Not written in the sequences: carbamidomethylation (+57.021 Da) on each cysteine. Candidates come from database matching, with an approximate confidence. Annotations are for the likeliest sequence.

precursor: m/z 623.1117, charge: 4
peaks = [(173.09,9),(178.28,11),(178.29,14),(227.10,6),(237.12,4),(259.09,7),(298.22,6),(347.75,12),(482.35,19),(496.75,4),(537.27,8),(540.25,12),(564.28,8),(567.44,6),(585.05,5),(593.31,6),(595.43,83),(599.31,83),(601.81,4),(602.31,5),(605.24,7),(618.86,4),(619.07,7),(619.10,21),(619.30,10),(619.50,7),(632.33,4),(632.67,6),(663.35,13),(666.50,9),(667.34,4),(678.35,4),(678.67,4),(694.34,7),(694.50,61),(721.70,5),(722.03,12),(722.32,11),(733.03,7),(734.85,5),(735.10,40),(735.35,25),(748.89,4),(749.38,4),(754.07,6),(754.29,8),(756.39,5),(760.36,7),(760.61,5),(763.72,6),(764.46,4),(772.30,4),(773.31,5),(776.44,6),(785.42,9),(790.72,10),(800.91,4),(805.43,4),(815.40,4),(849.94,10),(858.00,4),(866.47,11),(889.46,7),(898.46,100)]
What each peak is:
  564.28 y_4
  663.35 y_5
  776.44 y_6
  678.35 y_10 2+
  785.42 y_12 2+
  849.94 y_13 2+
  898.46 y_14 2+
  599.31 y_14 3+
  632.33 y_15 3+
  482.35 b_4
  595.43 b_5
  298.22 b_5 2+
  694.50 b_6
  347.75 b_6 2+
  764.46 b_13 2+
  866.47 y_14-CH4SO 2+
  889.46 y_14-H2O 2+
  567.44 a_5
  666.50 a_6
  618.86 p-NH3 4+
  227.10 internal PE
  632.67 y_15 3+ isotope
Top hit: RVLIIVPETLQHQWLVEM[+15.9949]LR (98%)
Monoisotopic mass: 2488.3988 Da; Intensity explained: 58%; Bonds covered: 10 of 19; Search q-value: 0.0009; Organism: Escherichia coli; Cleavage: one end was not made by the enzyme; Order taken from the database: R1-I4, T9-L10, Q11-Q13, E17-R20

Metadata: The specimen is from Escherichia coli. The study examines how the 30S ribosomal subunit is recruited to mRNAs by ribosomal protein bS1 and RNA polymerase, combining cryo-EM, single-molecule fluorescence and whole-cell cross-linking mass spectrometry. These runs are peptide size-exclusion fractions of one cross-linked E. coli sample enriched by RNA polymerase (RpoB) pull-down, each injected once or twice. The sample was digested using trypsin. Fragment spectra were generated by HCD and measured on Orbitrap Fusion Lumos.